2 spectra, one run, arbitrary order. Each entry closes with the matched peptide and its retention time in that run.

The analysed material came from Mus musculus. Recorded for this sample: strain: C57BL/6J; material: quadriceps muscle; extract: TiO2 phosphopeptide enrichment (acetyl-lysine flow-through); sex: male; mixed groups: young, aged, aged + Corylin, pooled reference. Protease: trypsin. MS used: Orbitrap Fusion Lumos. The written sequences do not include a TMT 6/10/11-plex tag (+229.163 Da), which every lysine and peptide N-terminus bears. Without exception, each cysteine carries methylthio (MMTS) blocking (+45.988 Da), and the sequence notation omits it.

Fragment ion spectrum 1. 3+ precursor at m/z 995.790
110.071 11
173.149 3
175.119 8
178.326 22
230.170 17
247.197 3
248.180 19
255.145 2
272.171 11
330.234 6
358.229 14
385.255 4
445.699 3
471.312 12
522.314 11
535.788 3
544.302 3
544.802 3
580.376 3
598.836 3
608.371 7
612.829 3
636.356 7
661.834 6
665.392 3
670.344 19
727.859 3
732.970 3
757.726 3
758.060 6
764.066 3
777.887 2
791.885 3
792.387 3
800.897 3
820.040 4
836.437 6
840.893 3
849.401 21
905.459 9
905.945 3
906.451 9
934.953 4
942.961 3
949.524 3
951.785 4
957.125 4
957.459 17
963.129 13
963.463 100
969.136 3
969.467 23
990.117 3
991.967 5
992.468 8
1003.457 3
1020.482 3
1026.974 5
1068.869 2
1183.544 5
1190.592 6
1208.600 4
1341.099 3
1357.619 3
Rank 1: QLHGHREHDNEDLGDS[+79.9663]AENHLPR, 0.99
Matched peaks:
y1: 175.119
y2: 272.171
y3: 385.255
y4: 522.314
y5: 636.356
y7: 836.437
b1: 358.229
b2: 471.312
b3: 608.371
b4: 665.392
b7++: 544.302
b8++: 612.829
b9++: 670.344
b11++: 791.885
b12++: 849.401
b13++: 905.945
b15++: 991.967
y2-NH3: 255.145
y8-H3PO4: 905.459
y9-H3PO4: 1020.482
y11-H3PO4: 1190.592
b7-NH3++: 535.788
b9-NH3++: 661.834
b12-NH3++: 840.893
b19-H3PO4++: 1183.544
a1: 330.234
a3: 580.376
prec-H3PO4+++: 963.129
prec-NH3+++: 990.117
immonium H: 110.071
intact tag: 230.170
b7++ iso1: 544.802
b11++ iso1: 792.387
b15++ iso1: 992.468
Elution time: 26.8 minutes

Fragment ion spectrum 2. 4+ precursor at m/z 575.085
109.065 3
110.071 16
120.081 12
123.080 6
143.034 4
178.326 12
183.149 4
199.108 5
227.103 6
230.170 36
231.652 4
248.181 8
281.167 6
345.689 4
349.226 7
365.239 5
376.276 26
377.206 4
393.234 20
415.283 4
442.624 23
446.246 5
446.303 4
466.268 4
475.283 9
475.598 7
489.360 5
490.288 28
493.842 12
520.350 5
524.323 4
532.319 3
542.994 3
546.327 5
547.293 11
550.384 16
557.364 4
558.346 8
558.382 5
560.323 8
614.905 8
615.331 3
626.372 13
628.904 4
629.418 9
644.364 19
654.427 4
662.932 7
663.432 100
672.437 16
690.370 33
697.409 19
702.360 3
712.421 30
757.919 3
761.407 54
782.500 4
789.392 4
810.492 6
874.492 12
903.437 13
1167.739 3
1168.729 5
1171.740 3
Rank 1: M[+15.9949]IAEAIPELKAS[+79.9663]IK, 0.99
Matched peaks:
y1: 376.276
y2: 489.360
y8++: 712.421
y8+++: 475.283
b1: 377.206
b2: 490.288
b4: 690.370
b5: 761.407
b6: 874.492
y3-H3PO4: 558.382
y4-H3PO4: 629.418
y5-H3PO4++: 493.842
y6-H3PO4++: 550.384
y7-H3PO4++: 614.905
y8-H3PO4++: 663.432
b4-CH4SO: 626.372
b5-CH4SO: 697.409
b6-CH4SO: 810.492
int PE-CO: 199.108
int PE: 227.103
intact tag: 230.170
Elution time: 64.1 minutes